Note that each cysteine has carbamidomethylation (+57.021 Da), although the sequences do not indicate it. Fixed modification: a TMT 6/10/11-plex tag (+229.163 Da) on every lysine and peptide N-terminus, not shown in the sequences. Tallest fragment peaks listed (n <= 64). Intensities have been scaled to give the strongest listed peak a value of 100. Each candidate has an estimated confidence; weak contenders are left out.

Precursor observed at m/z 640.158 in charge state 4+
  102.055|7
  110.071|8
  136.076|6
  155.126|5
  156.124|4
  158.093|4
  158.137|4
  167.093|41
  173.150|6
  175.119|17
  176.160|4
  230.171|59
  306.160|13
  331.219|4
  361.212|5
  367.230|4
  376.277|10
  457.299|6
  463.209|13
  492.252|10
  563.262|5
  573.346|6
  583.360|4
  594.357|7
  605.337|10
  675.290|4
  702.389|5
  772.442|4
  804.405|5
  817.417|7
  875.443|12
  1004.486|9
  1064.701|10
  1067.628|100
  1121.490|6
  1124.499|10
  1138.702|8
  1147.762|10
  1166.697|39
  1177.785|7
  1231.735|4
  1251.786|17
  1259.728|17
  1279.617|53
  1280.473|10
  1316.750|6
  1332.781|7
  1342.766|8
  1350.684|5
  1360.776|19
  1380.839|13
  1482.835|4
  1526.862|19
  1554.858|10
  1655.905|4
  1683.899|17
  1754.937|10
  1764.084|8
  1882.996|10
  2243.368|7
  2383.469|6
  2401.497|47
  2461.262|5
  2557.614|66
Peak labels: y1 = 376.28; y8 = 1380.84; b3 = 457.30; b4 = 594.36; b6 = 1064.70; b7 = 1177.79; precursor = 2557.61; imm E = 102.06; imm H = 110.07; whole tag = 230.17
Proposed sequence: AGVHIKLPNLGKHEK - probable
Modifications: only the fixed ones
Molecular formula: C106[13C]16H205N27[15N]4O27
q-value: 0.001
Protein match: Creatine kinase B-type (CKB, P12277)
Position in protein: 293-307
Neutral mass: 2556.603 Da

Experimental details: The sample is from Homo sapiens. Recorded for this sample: strain: iPSC line with NKX2-1 GFP and SFTPC tdTomato reporters; material: iPSC-derived alveolar epithelial type 2 cells; genotype: doxycycline-inducible KRAS G12D in AAVS1; extract: whole proteome; tmt mix: doxycycline vs vehicle. Digest: trypsin. The experiment used Q Exactive HF-X as its mass spectrometer. Fragment m/z values are singly charged equivalents where a charge could be assigned, and as recorded otherwise.